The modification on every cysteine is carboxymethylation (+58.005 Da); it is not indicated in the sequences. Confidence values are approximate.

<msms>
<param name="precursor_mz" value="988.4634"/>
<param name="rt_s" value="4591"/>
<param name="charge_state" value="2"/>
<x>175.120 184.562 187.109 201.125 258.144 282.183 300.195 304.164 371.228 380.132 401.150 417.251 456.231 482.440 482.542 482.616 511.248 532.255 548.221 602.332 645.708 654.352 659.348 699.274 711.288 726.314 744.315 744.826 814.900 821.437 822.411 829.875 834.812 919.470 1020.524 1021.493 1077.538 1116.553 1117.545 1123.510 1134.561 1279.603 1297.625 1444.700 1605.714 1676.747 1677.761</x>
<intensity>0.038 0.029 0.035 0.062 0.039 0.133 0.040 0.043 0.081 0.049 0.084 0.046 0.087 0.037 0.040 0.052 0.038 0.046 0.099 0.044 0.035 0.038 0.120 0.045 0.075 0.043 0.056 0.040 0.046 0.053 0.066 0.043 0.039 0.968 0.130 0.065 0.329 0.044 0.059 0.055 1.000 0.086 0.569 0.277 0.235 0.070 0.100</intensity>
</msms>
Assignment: LSVACFYGGTPYGGQIER (prob. 99%)
Modifications: only the fixed ones
Chemical formula: C88H130N22O28S
Calculated monoisotopic mass: 1974.9146 Da
Matched intensity: 81%
Backbone bonds with an ion: 15 of 17
Protein: Nucleolar RNA helicase 2 (Ddx21, Q9JIK5)
Residues the ladder does not order: L1-S2, G14-Q15
Peak identities: [(175.120, "y1"), (187.109, "internal-SV"), (201.125, "b2"), (282.183, "b3-18"), (300.195, "b3"), (304.164, "y2"), (371.228, "b4"), (380.132, "internal-ACF"), (417.251, "y3"), (532.255, "b5"), (602.332, "y5"), (659.348, "y6"), (822.411, "y7"), (829.875, "y15-18^2+"), (919.470, "y8"), (1020.524, "y9"), (1077.538, "y10"), (1116.553, "y11-18"), (1117.545, "y11-17"), (1134.561, "y11"), (1279.603, "y12-18"), (1297.625, "y12"), (1444.700, "y13"), (1605.714, "y14"), (1676.747, "y15"), (1677.761, "y15 isotope")]

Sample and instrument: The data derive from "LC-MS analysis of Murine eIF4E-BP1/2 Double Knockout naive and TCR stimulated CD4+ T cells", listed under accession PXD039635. The sample comes from Mus musculus. Proteomes of naive CD4+ T cells from eIF4E-BP1/2 double knockout and wild type mice are compared before and after 48 h TCR stimulation. The design tests the effect of loss of the eIF4E-binding proteins and of T cell stimulation. Sample details: material: CD4+ T cells. The enzyme used for digestion was trypsin. Mass spectrometer used: Orbitrap Fusion.